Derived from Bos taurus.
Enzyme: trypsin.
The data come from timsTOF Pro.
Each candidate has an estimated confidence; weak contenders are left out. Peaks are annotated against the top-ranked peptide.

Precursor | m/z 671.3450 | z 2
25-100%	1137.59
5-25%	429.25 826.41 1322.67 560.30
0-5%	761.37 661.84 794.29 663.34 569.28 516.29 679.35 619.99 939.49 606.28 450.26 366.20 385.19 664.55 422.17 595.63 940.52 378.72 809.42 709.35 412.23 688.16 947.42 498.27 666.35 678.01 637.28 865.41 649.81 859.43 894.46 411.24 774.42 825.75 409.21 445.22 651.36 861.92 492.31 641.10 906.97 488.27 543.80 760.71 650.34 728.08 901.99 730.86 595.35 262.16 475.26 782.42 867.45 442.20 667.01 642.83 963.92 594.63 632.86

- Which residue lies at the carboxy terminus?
  K, lysine.

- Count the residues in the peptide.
  A total of 12 residues.

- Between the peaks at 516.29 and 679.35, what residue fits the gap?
  A residue mass of 163.06, that of tyrosine (Y), matches the observed gap of 163.06.

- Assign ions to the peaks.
  y4 at 429.25, y6 +FS at 663.34, y8 +IY at 939.49, y10 +PT at 1137.59, y11(2+) +F at 642.83, b5 at 516.29, b6 +Y at 679.35, b7 +F at 826.41, y10-H2O(2+) at 560.30, b4-H2O at 385.19, b5-H2O at 498.27, int(PTIY) at 475.26, int(PTIYFS) at 709.35

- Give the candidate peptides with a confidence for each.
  {"GFPTIYFSPANK": 0.99}

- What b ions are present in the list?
  b5, b6 and b7.